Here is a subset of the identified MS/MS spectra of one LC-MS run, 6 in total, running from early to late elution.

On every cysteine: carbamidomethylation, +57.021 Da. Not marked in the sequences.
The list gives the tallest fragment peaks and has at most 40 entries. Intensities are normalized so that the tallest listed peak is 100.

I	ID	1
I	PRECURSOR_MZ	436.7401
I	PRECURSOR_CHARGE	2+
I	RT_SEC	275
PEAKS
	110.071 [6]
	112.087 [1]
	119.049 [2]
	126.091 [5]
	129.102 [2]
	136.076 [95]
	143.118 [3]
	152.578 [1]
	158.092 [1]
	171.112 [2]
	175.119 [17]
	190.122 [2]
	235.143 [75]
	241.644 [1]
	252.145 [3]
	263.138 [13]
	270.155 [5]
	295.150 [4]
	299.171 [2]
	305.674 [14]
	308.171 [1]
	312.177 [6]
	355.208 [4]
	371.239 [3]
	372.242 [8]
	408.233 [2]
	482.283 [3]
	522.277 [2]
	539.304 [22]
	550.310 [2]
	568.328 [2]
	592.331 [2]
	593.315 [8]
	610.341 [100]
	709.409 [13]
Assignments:
175.119	y1
312.177	y2
482.283	y3
539.304	y4
270.155	y4²⁺
610.341	y5
305.674	y5²⁺
709.409	y6
355.208	y6²⁺
263.138	b2
158.092	y1-NH3
295.150	y2-NH3
522.277	y4-NH3
593.315	y5-NH3
235.143	a2
171.112	int(VA)
299.171	int(AGK[Acetyl])
308.171	int(K[Acetyl]H)
110.071	H immonium
112.087	R-NH3 immonium
126.091	K(ac)-NH3 immonium
136.076	Y immonium
143.118	K(ac) immonium
Potential peptides: {"YVAGK[Acetyl]HR": "99%"}
Mods: acetylation on K5; Chemical formula: C39H61N13O10; Precursor error: -0.9 ppm; Protein's organism: Streptomyces coelicolor

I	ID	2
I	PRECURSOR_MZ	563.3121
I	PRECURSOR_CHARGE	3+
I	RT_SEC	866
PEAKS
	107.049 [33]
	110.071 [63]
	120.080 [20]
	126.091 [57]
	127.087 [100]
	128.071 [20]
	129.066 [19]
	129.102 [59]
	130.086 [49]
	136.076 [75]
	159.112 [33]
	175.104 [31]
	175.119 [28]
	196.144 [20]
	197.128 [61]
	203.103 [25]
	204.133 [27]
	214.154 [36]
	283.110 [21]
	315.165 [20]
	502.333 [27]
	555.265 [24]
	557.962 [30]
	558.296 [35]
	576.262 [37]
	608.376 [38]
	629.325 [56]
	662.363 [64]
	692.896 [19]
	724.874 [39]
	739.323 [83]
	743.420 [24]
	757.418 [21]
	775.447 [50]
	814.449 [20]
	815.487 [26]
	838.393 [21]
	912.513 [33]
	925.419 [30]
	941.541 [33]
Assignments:
175.119	y1
629.325	y5
315.165	y5²⁺
757.418	y6
941.541	y8
692.896	y12²⁺
743.420	y13²⁺
203.103	b2
126.091	K(ac)-NH3 immonium
Potential peptides: {"TTTSSK[Acetyl]VAIKPLEDR": "85%", "TTTSSKVAIK[Acetyl]PLEDR": "5%"}
These differ only in where the modification sits.
Mods: acetylation on K6; Chemical formula: C72H126N20O26; Precursor error: -0.4 ppm; Protein's organism: Streptomyces coelicolor

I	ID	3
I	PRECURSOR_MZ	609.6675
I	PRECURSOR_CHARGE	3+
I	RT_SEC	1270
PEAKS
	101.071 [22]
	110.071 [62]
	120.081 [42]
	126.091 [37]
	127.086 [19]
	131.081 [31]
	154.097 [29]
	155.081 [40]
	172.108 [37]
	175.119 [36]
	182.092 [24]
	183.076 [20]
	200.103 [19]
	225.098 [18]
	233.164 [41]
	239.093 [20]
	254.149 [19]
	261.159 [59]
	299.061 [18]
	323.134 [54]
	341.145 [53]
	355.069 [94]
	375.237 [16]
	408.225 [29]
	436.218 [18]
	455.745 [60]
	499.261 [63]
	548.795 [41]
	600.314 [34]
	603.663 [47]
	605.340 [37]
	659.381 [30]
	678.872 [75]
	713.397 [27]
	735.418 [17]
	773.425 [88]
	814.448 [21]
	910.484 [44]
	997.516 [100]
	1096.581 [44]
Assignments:
175.119	y1
375.237	y3
659.381	y5
773.425	y6
910.484	y7
455.745	y7²⁺
997.516	y8
499.261	y8²⁺
1096.581	y9
548.795	y9²⁺
605.340	y10²⁺
678.872	y11²⁺
735.418	y12²⁺
814.448	y14²⁺
200.103	b2
182.092	b2-H2O
183.076	b2-NH3
341.145	b4-NH3
600.314	b6-H2O
713.397	b7-H2O
101.071	a1
172.108	a2
603.663	parent-H2O³⁺
225.098	int(SH)
233.164	int(IF-CO)
261.159	int(IF)
110.071	H immonium
120.081	F immonium
126.091	K(ac)-NH3 immonium
Potential peptides: {"QAGTIFLVSHNNK[Acetyl]SIR": "99%"}
Mods: acetylation on K13; Chemical formula: C80H131N25O24; Precursor error: +0.4 ppm; Protein's organism: Streptomyces coelicolor

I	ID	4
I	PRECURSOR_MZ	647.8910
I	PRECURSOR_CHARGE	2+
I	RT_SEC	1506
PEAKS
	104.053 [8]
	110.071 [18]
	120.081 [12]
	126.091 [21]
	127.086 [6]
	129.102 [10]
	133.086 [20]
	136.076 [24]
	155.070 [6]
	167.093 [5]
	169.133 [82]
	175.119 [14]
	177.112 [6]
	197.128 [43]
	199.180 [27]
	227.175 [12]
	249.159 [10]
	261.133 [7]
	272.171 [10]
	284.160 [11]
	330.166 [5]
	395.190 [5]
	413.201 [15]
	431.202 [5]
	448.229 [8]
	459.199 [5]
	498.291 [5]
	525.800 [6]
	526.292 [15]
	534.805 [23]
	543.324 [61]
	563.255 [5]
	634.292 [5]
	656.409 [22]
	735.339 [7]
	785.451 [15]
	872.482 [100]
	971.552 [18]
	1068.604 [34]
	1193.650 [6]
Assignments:
175.119	y1
543.324	y4
656.409	y5
785.451	y6
872.482	y7
971.552	y8
1068.604	y9
534.805	y9²⁺
227.175	b2
525.800	y9-H2O²⁺
199.180	a2
169.133	int(PV-CO)
197.128	int(PV)
284.160	int(PVS)
330.166	int(SEL)
413.201	int(PVSE)
126.091	K(ac)-NH3 immonium
Potential peptides: {"ILPVSELPK[Acetyl]TR": "99%"}
Mods: acetylation on K9; Chemical formula: C59H103N15O17; Precursor error: +1.4 ppm; Protein's organism: Streptomyces coelicolor

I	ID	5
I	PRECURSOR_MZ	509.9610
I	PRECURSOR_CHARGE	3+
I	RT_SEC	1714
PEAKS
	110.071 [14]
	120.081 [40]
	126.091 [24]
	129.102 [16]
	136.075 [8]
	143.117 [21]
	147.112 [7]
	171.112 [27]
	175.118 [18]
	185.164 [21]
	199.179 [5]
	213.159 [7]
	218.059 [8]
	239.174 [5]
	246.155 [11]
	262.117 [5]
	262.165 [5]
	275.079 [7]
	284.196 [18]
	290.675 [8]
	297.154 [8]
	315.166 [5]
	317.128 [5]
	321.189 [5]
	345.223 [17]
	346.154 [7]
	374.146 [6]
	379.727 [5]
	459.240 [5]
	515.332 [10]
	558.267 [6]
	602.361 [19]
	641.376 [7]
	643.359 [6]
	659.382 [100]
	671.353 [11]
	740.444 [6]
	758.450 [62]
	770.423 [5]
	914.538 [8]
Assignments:
175.118	y1
246.155	y2
345.223	y3
515.332	y4
602.361	y5
659.382	y6
758.450	y7
379.727	y7²⁺
914.538	y9
171.112	b2
284.196	b3
671.353	b7
770.423	b8
641.376	y6-H2O
321.189	y6-H2O²⁺
740.444	y7-H2O
143.117	a2
643.359	a7
218.059	int(GC)
275.079	int(GCG)
297.154	int(GSK[Acetyl]-H2O)
315.166	int(GSK[Acetyl])
317.128	int(CGV)
374.146	int(GCGV)
126.091	K(ac)-NH3 immonium
Potential peptides: {"VALLGCGVVGSK[Acetyl]VAR": "99%"}
Mods: acetylation on K12; Chemical formula: C66H118N20O19S; Precursor error: +0.6 ppm; Protein's organism: Streptomyces coelicolor

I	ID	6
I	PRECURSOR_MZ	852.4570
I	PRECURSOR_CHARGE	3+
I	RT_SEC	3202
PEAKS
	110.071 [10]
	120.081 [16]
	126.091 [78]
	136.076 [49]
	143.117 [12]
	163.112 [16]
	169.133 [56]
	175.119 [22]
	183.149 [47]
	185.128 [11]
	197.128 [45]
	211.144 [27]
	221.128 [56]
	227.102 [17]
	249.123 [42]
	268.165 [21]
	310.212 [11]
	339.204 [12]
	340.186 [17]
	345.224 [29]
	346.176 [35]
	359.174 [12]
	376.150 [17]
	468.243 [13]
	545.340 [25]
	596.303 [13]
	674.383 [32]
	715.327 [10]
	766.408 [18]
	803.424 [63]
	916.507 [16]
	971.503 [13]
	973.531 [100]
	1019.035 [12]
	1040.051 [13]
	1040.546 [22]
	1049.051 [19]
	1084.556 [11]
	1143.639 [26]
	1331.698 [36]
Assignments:
175.119	y1
345.224	y3
545.340	y5
674.383	y6
803.424	y7
916.507	y8
973.531	y9
1143.639	y10
1331.698	y12
1049.051	y20²⁺
249.123	b2
346.176	b3
1040.051	y20-H2O²⁺
1040.546	y20-NH3²⁺
221.128	a2
183.149	int(PI-CO)
185.128	int(LA)
211.144	int(PI)
268.165	int(IPG)
339.204	int(PGLA)
359.174	int(GMK[Acetyl])
468.243	int(PGLAE)
596.303	int(PGLAEQ)
120.081	F immonium
126.091	K(ac)-NH3 immonium
143.117	K(ac) immonium
Potential peptides: {"TFPIPGLAEQGIGMK[Acetyl]GIEESIGLR": "99%"}
Mods: acetylation on K15; Chemical formula: C114H187N29O35S; Precursor error: +1.0 ppm; Protein's organism: Streptomyces coelicolor

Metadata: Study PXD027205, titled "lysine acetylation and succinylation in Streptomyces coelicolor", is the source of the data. The sample material stems from Streptomyces coelicolor. Sample details: strain: M145; material: mycelium cells; medium: TSB with 50 mM glucose; time: log phase, 2 days. The digest was prepared with trypsin. The mass spectrometer used was Q Exactive HF-X, with HCD as the fragmentation method.